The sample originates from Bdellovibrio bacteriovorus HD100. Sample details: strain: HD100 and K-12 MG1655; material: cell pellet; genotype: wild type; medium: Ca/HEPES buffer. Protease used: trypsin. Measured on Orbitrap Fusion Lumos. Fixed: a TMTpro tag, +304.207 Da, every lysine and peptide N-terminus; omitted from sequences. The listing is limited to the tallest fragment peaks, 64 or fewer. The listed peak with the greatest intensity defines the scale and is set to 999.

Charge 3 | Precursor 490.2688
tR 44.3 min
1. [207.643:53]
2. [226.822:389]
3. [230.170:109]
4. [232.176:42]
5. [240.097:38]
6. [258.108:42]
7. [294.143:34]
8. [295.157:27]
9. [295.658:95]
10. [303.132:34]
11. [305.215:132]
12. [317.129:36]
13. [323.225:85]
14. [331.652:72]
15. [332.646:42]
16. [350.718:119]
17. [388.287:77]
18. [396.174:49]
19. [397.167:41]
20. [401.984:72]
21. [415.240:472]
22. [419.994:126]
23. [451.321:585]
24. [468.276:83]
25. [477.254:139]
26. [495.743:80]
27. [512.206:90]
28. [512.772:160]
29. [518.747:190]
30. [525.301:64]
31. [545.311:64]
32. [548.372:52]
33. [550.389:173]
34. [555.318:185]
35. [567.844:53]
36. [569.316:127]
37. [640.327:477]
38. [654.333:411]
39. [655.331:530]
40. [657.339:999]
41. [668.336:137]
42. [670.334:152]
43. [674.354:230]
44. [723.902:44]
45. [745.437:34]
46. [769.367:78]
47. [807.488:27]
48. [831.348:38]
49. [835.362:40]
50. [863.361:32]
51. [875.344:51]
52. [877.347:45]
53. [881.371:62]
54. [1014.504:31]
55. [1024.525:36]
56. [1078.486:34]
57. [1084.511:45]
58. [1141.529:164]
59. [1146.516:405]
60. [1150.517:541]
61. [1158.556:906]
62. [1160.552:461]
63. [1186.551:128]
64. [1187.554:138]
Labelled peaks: 305.215: cleaved tag | 415.240: y5^2+ | 451.321: y1 | 468.276: b1 | 525.301: b2 | 640.327: b3
Top candidate: YGDTGYGK (prob. 80%)